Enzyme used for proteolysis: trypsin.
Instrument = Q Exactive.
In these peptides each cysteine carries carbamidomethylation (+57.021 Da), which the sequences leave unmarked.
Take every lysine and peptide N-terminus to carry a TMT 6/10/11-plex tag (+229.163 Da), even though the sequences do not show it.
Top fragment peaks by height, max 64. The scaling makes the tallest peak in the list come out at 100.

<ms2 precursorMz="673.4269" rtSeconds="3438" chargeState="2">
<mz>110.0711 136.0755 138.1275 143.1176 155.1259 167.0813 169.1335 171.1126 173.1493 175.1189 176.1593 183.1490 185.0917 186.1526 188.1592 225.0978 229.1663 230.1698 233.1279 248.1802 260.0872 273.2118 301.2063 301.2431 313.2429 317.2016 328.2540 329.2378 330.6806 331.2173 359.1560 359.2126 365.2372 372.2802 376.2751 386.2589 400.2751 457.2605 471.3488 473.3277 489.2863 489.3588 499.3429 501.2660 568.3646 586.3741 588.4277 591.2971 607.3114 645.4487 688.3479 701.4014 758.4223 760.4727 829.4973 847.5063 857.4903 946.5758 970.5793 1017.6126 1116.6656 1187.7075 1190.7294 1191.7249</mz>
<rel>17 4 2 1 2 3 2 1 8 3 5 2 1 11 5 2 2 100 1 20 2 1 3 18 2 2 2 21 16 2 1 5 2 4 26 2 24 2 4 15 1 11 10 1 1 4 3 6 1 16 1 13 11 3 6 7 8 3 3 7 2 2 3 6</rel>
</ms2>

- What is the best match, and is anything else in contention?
    VAVSDGVIK (99%)

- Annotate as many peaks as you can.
  143.1176 int(AV-CO), 171.1126 int(AV), 230.1698 tag ion, 260.0872 int(SDG), 301.2431 a1, 329.2378 b1, 359.1560 int(VSDG), 372.2802 a2, 376.2751 y1, 400.2751 b2, 471.3488 a3, 489.3588 y2, 499.3429 b3, 568.3646 b4-H2O, 586.3741 b4, 588.4277 y3, 645.4487 y4, 701.4014 b5, 758.4223 b6, 760.4727 y5, 829.4973 y6-H2O, 847.5063 y6, 857.4903 b7, 946.5758 y7, 970.5793 b8, 1017.6126 y8

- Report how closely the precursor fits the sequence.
  Calc. m/z 673.4264, error +0.7 ppm.

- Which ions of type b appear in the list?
  b1, b2, b3, b4, b5, b6, b7 and b8.

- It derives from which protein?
  Cofilin-1 (CFL1, P23528), residues 5 to 13.

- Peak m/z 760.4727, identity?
  At m/z 760.4727: y5, corresponding to the last 5 residues (DGVIK), charge 1+.